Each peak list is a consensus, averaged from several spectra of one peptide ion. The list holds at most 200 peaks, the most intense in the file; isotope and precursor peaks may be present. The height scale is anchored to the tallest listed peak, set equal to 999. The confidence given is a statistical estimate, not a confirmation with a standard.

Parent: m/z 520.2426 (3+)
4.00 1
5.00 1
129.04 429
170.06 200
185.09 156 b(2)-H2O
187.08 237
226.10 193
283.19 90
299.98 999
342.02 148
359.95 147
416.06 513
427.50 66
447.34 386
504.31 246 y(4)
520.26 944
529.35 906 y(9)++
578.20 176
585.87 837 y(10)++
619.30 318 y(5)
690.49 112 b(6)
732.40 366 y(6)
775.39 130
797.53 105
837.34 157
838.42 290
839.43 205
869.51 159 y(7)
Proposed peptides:
1. SDWLTSHIDENNK (confidence 0.99)
Elemental formula: C66H99N19O25
Monoisotopic mass: 1557.7059 Da
Share of listed intensity explained: 36%
Taxon: Escherichia coli

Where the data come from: Organism(s): Escherichia coli. Fragmentation used: HCD. Fragment tolerance: 0.5 m/z.